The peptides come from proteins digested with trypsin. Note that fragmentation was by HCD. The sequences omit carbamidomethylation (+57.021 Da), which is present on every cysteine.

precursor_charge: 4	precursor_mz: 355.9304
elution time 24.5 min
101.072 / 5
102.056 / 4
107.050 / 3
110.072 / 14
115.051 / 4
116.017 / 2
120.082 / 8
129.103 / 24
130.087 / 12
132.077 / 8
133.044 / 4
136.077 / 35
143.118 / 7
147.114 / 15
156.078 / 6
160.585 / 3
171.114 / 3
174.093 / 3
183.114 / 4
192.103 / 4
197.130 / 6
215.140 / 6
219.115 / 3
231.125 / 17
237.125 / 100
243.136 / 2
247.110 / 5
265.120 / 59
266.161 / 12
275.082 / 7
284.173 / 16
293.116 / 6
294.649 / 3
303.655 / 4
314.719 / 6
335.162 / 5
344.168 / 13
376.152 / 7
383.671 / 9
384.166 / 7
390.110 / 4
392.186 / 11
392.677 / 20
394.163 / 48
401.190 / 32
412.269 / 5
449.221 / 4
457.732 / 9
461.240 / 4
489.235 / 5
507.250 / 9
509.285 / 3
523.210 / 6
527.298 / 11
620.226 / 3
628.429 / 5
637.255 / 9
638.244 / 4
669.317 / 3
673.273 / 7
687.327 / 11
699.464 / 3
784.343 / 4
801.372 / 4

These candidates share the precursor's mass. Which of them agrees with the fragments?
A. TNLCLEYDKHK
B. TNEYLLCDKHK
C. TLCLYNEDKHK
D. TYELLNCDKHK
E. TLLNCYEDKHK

D: TYELLNCDKHK. b and y ions with a match: 4 for A, 6 for B, 5 for C, 12 for D and 5 for E.

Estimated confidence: 0.99
Peak annotations:
- 237.125: a2
- 265.120: b2
- 394.163: b3
- 136.077: Imm-Y
- 401.190: y6++
- 129.103: y1-H2O
- 392.677: y6-NH3++
- 284.173: y2
- 147.114: y1
- 110.072: Imm-H
- 344.168: y5++
- 266.161: y2-H2O
- 130.087: y1-NH3
- 527.298: y4
- 687.327: y5
- 392.186: y6-H2O++
- 507.250: b4
- 457.732: y7++
- 275.082: int(NC)
- 376.152: b3-H2O
- 293.116: int(YE)
- 215.140: int(EL-CO)
- 335.162: y5-H2O++
- 247.110: b2-H2O
- 489.235: b4-H2O
- 412.269: y3
- 102.056: Imm-E
- 801.372: y6
- 133.044: Imm-C(cam)
- 449.221: y7-NH3++
- 390.110: int(NCD)
- 784.343: y6-NH3
- 509.285: y4-H2O
- 669.317: y5-H2O
- 243.136: int(EL)